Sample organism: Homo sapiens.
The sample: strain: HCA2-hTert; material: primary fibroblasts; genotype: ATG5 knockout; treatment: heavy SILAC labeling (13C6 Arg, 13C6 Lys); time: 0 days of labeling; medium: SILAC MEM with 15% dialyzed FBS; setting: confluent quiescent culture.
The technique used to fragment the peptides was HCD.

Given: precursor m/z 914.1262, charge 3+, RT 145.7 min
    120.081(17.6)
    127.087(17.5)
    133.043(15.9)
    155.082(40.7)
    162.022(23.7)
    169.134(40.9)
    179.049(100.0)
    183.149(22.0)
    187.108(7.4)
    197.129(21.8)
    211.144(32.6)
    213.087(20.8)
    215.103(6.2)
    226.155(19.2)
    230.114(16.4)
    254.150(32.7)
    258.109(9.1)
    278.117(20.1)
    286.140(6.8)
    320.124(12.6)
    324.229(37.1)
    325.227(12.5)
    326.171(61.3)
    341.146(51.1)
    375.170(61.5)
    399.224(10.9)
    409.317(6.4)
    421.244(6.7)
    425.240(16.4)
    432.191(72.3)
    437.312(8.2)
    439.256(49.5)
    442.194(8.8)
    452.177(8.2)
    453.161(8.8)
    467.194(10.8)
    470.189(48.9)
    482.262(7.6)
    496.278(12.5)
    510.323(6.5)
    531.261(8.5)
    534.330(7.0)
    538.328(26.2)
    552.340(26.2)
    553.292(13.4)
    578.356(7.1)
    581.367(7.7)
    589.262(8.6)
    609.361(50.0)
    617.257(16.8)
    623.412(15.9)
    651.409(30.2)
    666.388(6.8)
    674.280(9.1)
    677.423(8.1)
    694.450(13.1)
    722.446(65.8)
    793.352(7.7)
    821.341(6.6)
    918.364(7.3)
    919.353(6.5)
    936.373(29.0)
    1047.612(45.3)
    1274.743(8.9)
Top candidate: LPIIDVAPLDVGAPDQEFGFDVGPVC(+57.02)
Estimated confidence: almost certain, 99%
Modifications: carbamidomethylation on C26
Theoretical neutral mass: 2739.3466 Da
Precursor mass error: +3.7 ppm
Cleavages seen: 14 of 25
Protein: Collagen alpha-1(I) chain (COL1A1, P02452)
Position in protein: 1437-1462
Observed mass: 2739.357 Da
Order not fixed by the main ion series: L1-P2, P8-D10, V11-A13, P14-G19, F20-D21
Annotated peaks: 179.049 (y1); 432.191 (y4); 722.446 (b7); 375.170 (y3); 326.171 (int PLD); 341.146 (int PDQ); 609.361 (int PIIDVA); 439.256 (int PIID); 470.189 (int PDQE); 1047.612 (b10); 169.134 (int PV-CO); 155.082 (int GP); 324.229 (b3); 254.150 (int VGP); 211.144 (b2); 651.409 (b6); 538.328 (int PIIDV); 552.340 (b5); 183.149 (a2); 197.129 (int PV); 213.087 (int PD); 278.117 (y2); 120.081 (immonium F); 127.087 (int GP-CO); 617.257 (int PDQEF); 425.240 (int PLDV); 230.114 (int QE-CO); 623.412 (a6); 133.043 (immonium C(cam)); 694.450 (a7); 320.124 (int GFD); 399.224 (int IDVA); 467.194 (int FGFD); 674.280 (int PDQEFG); 258.109 (int QE); 1274.743 (b13); 531.261 (y5); 437.312 (b4); 793.352 (y7); 482.262 (int PLDVG); 187.108 (int DV-CO); 534.330 (b5-H2O); 286.140 (int DVA); 409.317 (a4); 215.103 (int DV)